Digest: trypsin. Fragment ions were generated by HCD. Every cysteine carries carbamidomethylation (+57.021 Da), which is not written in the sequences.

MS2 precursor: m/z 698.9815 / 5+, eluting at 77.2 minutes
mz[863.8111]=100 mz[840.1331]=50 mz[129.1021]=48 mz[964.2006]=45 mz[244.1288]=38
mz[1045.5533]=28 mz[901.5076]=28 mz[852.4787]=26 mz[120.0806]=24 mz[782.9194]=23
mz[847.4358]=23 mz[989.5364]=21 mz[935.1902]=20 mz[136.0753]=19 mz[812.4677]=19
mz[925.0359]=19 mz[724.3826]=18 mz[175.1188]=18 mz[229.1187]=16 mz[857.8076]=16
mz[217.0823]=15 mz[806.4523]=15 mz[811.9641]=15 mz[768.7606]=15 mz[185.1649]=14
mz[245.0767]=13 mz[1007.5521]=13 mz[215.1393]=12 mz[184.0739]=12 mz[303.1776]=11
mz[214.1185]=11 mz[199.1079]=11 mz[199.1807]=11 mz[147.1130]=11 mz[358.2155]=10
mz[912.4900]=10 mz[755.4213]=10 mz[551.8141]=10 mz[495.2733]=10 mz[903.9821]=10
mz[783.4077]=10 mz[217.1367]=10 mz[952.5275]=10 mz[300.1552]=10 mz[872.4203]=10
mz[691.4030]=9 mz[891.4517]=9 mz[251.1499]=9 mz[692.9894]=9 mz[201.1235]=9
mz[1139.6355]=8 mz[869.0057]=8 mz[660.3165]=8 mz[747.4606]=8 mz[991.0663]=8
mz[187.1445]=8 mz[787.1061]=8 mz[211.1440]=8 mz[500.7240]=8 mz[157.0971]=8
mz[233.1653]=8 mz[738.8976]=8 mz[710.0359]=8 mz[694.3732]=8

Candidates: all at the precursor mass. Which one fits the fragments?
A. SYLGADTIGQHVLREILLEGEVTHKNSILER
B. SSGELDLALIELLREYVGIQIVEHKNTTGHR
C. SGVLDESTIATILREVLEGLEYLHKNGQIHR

Answer: C, SGVLDESTIATILREVLEGLEYLHKNGQIHR.

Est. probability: 99%
Fragment matches:
mz,ion
175.1188,y1
724.3826,y6
852.4787,y7
989.5364,y8
495.2733,y8 2+
551.8141,y9 2+
782.9194,y13 2+
847.4358,y14 2+
903.9821,y15 2+
768.7606,y19 3+
806.4523,y20 3+
840.1331,y21 3+
863.8111,y22 3+
901.5076,y23 3+
935.1902,y24 3+
964.2006,y25 3+
1045.5533,y27 3+
244.1288,b3
129.1021,internal GV-CO
157.0971,internal GV
187.1445,internal TI-CO
201.1235,internal LD-CO
215.1393,internal TI
217.0823,internal ES
229.1187,internal LD
245.0767,internal DE
251.1499,internal LH
300.1552,internal LEG
136.0753,imm(Y)